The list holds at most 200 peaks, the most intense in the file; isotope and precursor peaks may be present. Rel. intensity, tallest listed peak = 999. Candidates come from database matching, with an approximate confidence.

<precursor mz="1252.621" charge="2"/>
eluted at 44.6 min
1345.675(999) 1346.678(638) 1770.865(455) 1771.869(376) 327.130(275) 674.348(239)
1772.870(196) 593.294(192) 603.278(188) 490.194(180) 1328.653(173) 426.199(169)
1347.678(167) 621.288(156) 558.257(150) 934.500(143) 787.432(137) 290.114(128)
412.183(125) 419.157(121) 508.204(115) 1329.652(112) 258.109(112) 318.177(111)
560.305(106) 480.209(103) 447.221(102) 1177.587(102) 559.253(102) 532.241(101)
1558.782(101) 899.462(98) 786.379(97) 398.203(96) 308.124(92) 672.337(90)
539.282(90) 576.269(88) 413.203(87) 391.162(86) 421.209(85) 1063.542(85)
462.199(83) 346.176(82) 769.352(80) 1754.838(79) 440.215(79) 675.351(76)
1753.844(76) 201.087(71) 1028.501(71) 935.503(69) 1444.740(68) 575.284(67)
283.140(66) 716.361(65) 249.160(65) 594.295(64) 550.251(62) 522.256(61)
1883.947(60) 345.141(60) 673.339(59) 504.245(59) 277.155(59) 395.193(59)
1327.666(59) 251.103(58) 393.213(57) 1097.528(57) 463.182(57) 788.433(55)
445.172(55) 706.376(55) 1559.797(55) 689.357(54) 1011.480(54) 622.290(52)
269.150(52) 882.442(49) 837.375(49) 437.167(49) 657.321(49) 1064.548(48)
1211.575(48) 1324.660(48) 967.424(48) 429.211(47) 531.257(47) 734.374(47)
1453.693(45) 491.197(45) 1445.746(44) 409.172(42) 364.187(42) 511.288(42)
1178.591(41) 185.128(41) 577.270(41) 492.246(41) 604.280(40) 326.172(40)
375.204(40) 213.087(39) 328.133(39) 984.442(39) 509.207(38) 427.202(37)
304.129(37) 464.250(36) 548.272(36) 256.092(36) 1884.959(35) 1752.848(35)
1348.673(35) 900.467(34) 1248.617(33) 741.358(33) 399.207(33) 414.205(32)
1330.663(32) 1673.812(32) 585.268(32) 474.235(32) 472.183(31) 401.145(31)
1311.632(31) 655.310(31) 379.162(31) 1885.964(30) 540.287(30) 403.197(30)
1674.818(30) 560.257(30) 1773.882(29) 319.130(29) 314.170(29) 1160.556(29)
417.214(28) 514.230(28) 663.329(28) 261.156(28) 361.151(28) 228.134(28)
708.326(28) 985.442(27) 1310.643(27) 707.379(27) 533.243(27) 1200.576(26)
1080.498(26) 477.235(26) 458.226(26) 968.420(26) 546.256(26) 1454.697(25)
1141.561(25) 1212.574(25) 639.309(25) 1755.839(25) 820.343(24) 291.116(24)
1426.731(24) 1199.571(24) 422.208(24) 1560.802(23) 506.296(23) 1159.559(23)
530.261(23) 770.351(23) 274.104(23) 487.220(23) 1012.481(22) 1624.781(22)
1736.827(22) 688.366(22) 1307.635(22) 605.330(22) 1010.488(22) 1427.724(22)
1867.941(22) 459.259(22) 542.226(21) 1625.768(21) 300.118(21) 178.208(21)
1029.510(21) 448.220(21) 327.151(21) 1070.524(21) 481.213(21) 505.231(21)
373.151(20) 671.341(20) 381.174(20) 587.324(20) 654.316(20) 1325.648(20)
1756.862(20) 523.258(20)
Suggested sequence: AEGSYILPDNVPANEFLNLEGNK - 0.99
PTMs: none; Molecular formula: C111H170N28O38; Calculated monoisotopic mass: 2503.2231 Da; Bond coverage: 20 of 22; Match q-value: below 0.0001; Source protein: Methionine--tRNA ligase (metG, A5FLM7); Residues: 314-336; Protein's organism: Flavobacterium johnsoniae; Measured neutral mass: 2503.227 Da; Residues the ladder does not order: A1-E2, N22-K23
Ion assignments: 261.16: y2 | 318.18: y3 | 447.22: y4 | 560.31: y5 | 674.35: y6 | 787.43: y7 | 934.50: y8 | 1063.54: y9 | 1177.59: y10 | 1248.62: y11 | 1345.68: y12 | 1444.74: y13 | 1558.78: y14 | 1673.81: y15 | 1770.87: y16 | 1883.95: y17 | 201.09: b2 | 258.11: b3 | 345.14: b4 | 508.20: b5 | 621.29: b6 | 734.37: b7 | 1159.56: b11 | 429.21: y4-H2O | 657.32: y6-NH3 | 1160.56: y10-NH3 | 1328.65: y12-NH3 | 1426.73: y13-H2O | 1752.85: y16-H2O | 1753.84: y16-NH3 | 327.13: b4-H2O | 490.19: b5-H2O | 603.28: b6-H2O | 716.36: b7-H2O | 1141.56: b11-H2O | 480.21: a5 | 593.29: a6 | 706.38: a7 | 213.09: internal PD | 228.13: internal LN | 249.16: internal YI-CO | 251.10: internal SY | 256.09: internal EGS-H2O | 274.10: internal EGS | 277.16: internal YI | 283.14: internal PAN | 290.11: internal GSY-H2O | 308.12: internal GSY | 326.17: internal LPD | 346.18: internal SYI-H2O | 364.19: internal SYI | 373.15: internal NEF-H2O | 375.20: internal FLN | 391.16: internal NEF | 412.18: internal PANE | 421.21: internal GSYI | 426.20: internal PDNV | 437.17: internal EGSY | 440.22: internal LPDN | 462.20: internal ANEF | 504.25: internal NEFL | 559.25: internal PANEF | 672.34: internal PANEFL | 291.12: internal GSY-H2O isotope | 328.13: b4-H2O isotope | 422.21: internal GSYI isotope | 427.20: internal PDNV isotope | 448.22: y4 isotope | 481.21: a5 isotope | 491.20: b5-H2O isotope | 509.21: b5 isotope | 560.26: internal PANEF isotope | 594.30: a6 isotope | 604.28: b6-H2O isotope | 622.29: b6 isotope | 673.34: internal PANEFL isotope | 675.35: y6 isotope | 707.38: a7 isotope | 788.43: y7 isotope | 935.50: y8 isotope | 1064.55: y9 isotope | 1178.59: y10 isotope | 1329.65: y12-NH3 isotope | 1330.66: y12-NH3 2nd isotope | 1346.68: y12 isotope | 1347.68: y12 2nd isotope | 1348.67: y12 3rd isotope | 1427.72: y13-H2O isotope | 1445.75: y13 isotope | 1559.80: y14 isotope | 1560.80: y14 2nd isotope | 1674.82: y15 isotope | 1754.84: y16-NH3 isotope | 1755.84: y16-NH3 2nd isotope | 1771.87: y16 isotope | 1772.87: y16 2nd isotope | 1773.88: y16 3rd isotope | 1884.96: y17 isotope | 1885.96: y17 2nd isotope

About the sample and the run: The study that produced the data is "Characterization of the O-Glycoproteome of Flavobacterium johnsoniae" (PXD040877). Derived from Flavobacterium johnsoniae UW101. The sample: strain: UW101; extract: SDS-PAGE gel bands, trypsin digest. The peptides come from proteins digested with trypsin. What were the spectra measured on? Orbitrap Fusion Lumos.